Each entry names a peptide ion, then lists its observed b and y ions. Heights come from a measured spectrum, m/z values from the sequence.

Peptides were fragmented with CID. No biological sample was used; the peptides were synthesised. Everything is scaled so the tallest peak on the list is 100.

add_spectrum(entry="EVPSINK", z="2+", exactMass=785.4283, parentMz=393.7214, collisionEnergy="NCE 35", masses=[229.118, 261.156, 279.666, 461.272, 558.325], heights=[11.0, 6.8, 100.0, 4.1, 35.6], label=["b2", "y2", "y5²⁺", "y4", "y5"])

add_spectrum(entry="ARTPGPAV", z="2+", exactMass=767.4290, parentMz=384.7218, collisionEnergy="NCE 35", masses=[118.086, 228.146, 286.176, 290.664, 326.182, 329.193, 440.250, 483.267, 541.298, 651.357], heights=[7.0, 3.0, 7.0, 10.0, 100.0, 11.0, 11.0, 10.0, 4.0, 45.0], label=["y1", "b2", "y3", "b6²⁺", "b7²⁺", "b3", "y5", "b5", "y6", "b7"])

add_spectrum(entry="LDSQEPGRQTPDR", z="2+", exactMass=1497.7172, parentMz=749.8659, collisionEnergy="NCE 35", masses=[387.199, 463.744, 488.246, 573.251, 616.305, 635.810, 883.427, 926.480, 1112.533, 1324.613], heights=[2.0, 18.0, 1.0, 2.0, 3.0, 100.0, 1.0, 1.0, 1.0, 10.0], label=["y3", "y8²⁺", "y4", "b5", "y5", "y11²⁺", "b8", "y8", "b10", "b12"])

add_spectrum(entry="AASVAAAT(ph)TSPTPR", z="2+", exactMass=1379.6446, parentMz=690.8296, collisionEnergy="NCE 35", masses=[272.172, 329.182, 373.219, 400.219, 470.272, 471.256, 526.742, 542.293, 557.304, 576.276, 619.792, 655.311, 658.352, 723.307, 824.355, 839.366, 910.403, 911.387, 981.440, 1008.440, 1052.477, 1109.487, 1206.540], heights=[20.0, 3.0, 6.0, 4.0, 100.0, 16.0, 3.0, 6.0, 66.0, 6.0, 16.0, 2.0, 82.0, 1.0, 9.0, 19.0, 18.0, 33.0, 20.0, 3.0, 16.0, 15.0, 1.0], label=["y2", "b4", "y3", "b5", "y4", "b6", "y10²⁺", "b7", "y5", "y11²⁺", "y12²⁺", "y13²⁺", "y6", "b8", "b9", "y7", "y8", "b10", "y9", "b11", "y10", "b12", "b13"])

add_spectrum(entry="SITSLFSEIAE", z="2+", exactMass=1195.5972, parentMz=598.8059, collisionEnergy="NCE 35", masses=[201.123, 219.098, 302.171, 332.182, 389.203, 461.224, 502.287, 548.256, 649.356, 695.325, 736.388, 808.409, 865.430, 895.441, 978.514, 996.488, 1049.551], heights=[1.4, 8.3, 2.8, 4.2, 2.8, 9.7, 12.5, 100.0, 65.3, 31.9, 6.9, 4.2, 6.9, 2.8, 15.3, 2.8, 19.4], label=["b2", "y2", "b3", "y3", "b4", "y4", "b5", "y5", "b6", "y6", "b7", "y7", "b8", "y8", "b9", "y9", "b10"])

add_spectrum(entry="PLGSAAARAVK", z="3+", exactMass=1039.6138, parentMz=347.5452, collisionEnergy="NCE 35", masses=[147.113, 211.144, 362.709, 387.235, 398.227, 415.746, 447.761, 472.288, 544.357, 615.394], heights=[4.0, 6.0, 1.0, 3.0, 7.0, 100.0, 6.0, 59.0, 2.0, 2.0], label=["y1", "b2", "b8²⁺", "y8²⁺", "b9²⁺", "y9²⁺", "b10²⁺", "y10²⁺", "y5", "y6"])